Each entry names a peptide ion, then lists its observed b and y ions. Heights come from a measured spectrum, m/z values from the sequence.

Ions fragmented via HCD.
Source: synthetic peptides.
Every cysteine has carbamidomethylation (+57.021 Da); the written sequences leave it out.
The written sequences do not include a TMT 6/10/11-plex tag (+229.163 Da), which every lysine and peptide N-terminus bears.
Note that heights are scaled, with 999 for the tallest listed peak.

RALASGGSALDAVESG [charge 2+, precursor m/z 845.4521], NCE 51
163.071	240	y2
386.271	350	b1
457.308	100	b2
465.272	999	b8 2+
500.790	380	b9 2+
557.333	80	b10 2+
570.393	100	b3
614.846	290	b11 2+
641.430	60	b4
728.462	50	b5
785.483	90	b6
842.505	230	b7
929.537	300	b8
1000.574	210	b9
1113.658	20	b10
1228.685	170	b11

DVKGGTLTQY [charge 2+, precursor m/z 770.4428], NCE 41
182.081	110	y1
310.140	30	y2
345.197	759	b1
411.187	20	y3
444.266	320	b2
458.287	330	b5 2+
508.811	999	b6 2+
565.353	480	b7 2+
615.877	250	b8 2+
679.906	90	b9 2+
801.523	120	b3
858.545	100	b4
915.566	130	b5
1016.614	160	b6
1096.620	30	y8
1129.698	60	b7
1195.688	30	y9
1230.746	20	b8

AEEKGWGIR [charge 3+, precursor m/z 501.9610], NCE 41
175.119	999	y1
288.203	100	y2
301.207	150	b1
345.224	70	y3
430.250	190	b2
458.779	130	b4 2+
473.295	180	y6 2+
487.290	300	b5 2+
531.304	110	y4
537.817	100	y7 2+
559.292	130	b3
580.329	220	b6 2+
588.325	150	y5
602.338	90	y8 2+
608.840	519	b7 2+

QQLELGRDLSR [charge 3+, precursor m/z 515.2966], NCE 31
175.119	440	y1
262.151	40	y2
352.196	40	y6 2+
358.229	100	b1
375.235	450	y3
408.738	999	y7 2+
473.259	30	y8 2+
486.287	410	b2
490.262	150	y4
527.814	110	b7 2+
529.801	40	y9 2+
585.327	759	b8 2+
593.831	120	y10 2+
599.371	230	b3
641.869	120	b9 2+
685.385	480	b10 2+
728.414	779	b4
841.498	50	b5
898.520	20	b6
1169.648	20	b8

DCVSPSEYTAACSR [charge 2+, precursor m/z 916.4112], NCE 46
175.119	500	y1
262.151	120	y2
345.197	999	b1
422.182	70	y3
493.219	90	y4
505.228	849	b2
564.256	120	y5
604.296	370	b3
665.304	70	y6
691.328	500	b4
828.367	130	y7
875.413	130	b6
957.409	40	y8
1004.456	170	b7
1044.442	30	y9
1141.494	60	y10
1228.526	30	y11
1487.625	30	y13

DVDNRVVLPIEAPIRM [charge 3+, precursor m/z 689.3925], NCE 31
345.197	40	b1
415.222	100	b5 2+
444.266	20	b2
463.760	50	y8 2+
464.756	20	b6 2+
514.290	50	b7 2+
516.296	30	y4
559.292	719	b3
570.832	120	b8 2+
587.333	150	y5
619.359	20	b9 2+
673.335	10	b4
675.901	50	b10 2+
716.376	40	y6
740.422	250	b11 2+
754.443	999	y13 2+
775.941	130	b12 2+
829.460	20	y7
861.490	40	y15 2+
881.009	20	b14 2+
926.513	120	y8
1039.597	20	y9
1138.665	20	y10
1237.734	10	y11

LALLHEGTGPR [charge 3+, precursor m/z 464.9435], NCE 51
175.119	80	y1
272.172	30	y2
329.193	40	y3
343.254	619	b1
414.291	999	b2
430.241	20	y4
487.262	120	y5
527.375	360	b3
616.305	80	y6
640.460	60	b4
753.364	20	y7

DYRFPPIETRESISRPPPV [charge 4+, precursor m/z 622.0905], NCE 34
215.139	100	y2
312.192	150	y3
332.684	350	b3 2+
345.197	999	b1
406.219	100	b4 2+
409.245	200	y4
502.275	100	b10 3+
558.977	100	y15 3+
559.813	100	b7 2+
574.300	50	b12 3+
611.995	50	b13 3+
619.846	599	y11 2+
624.335	400	b8 2+
652.378	100	y6
693.039	50	b15 3+
714.388	899	y18 3+
789.436	200	y14 2+
837.962	250	y15 2+
852.494	50	y8
911.497	100	y16 2+

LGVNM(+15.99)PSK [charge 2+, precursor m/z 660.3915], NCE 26
343.254	759	b1
376.276	240	y1
400.276	250	b2
499.344	619	b3
560.361	999	y3
613.387	440	b4
707.396	190	y4
760.422	549	b5
821.439	420	y5
920.507	90	y6
944.507	120	b7
977.529	649	y7

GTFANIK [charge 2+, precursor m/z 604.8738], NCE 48
287.192	679	b1
376.276	879	y1
388.239	999	b2
489.360	270	y2
535.308	789	b3
603.403	260	y3
606.345	659	b4
674.440	150	y4
720.388	849	b5
833.472	70	b6

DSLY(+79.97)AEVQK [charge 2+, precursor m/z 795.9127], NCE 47
345.197	999	b1
376.276	470	y1
432.229	719	b2
504.334	280	y2
545.313	450	b3
603.403	130	y3
732.445	60	y4
788.343	200	b4
803.482	60	y5
859.380	100	b5
988.423	110	b6
1087.491	20	b7

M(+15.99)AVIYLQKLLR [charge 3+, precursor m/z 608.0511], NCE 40
175.119	999	y1
288.203	90	y2
377.206	79	b1
379.776	45	y4 2+
401.287	90	y3
443.805	56	y5 2+
448.243	112	b2
500.347	123	y6 2+
547.311	202	b3
581.879	180	y7 2+
638.421	202	y8 2+
660.395	202	b4
687.955	236	y9 2+
711.433	67	b8 2+
723.474	741	y10 2+
758.545	101	y4
767.975	34	b9 2+
823.459	112	b5
886.604	180	y5
936.543	22	b6
999.688	225	y6
1162.751	382	y7
1275.835	213	y8
1374.903	79	y9
1445.941	213	y10

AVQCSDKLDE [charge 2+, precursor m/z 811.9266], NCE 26
301.207	125	b1
400.276	125	b2
680.887	250	b8 2+
733.429	250	y4
738.400	999	b9 2+
890.424	250	b6